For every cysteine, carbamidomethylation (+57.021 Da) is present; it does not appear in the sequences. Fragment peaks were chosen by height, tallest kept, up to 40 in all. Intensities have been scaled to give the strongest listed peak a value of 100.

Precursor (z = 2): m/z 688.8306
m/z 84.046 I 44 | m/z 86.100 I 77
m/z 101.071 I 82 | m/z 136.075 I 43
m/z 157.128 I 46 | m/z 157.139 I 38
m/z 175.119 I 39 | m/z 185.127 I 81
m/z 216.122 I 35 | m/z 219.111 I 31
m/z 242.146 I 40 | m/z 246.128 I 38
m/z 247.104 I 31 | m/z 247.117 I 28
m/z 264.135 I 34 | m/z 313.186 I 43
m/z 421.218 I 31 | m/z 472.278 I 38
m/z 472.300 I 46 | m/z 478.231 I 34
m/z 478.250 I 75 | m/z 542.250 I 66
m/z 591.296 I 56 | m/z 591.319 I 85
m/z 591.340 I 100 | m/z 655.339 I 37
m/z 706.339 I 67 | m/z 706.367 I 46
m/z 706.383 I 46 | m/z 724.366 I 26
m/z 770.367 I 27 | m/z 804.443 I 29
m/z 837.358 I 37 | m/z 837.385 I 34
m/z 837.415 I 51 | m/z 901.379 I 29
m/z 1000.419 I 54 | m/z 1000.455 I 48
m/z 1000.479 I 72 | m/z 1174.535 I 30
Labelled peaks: immonium Q-NH3 (84.046); immonium Q (101.071); immonium Y (136.075); a2 (157.139); y1 (175.119); b2 (185.127); b3 (313.186); y3-CH4SO (421.218); y4 (542.250); y5-CH4SO (591.319); y5 (655.339); y6 (770.367); y7-CH4SO (837.385); y7 (901.379); y8-CH4SO (1000.455); y9-H2O (1174.535)
Top candidate: ALQYMDIGYM(ox)R - strong
Mods: oxidation on M10; Formula: C60H93N15O18S2; Explained intensity: 40%; Backbone bonds with an ion: 7 of 10; Measured neutral mass: 1375.647 Da

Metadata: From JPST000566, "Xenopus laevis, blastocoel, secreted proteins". The sample derives from Xenopus laevis. The protease used was trypsin.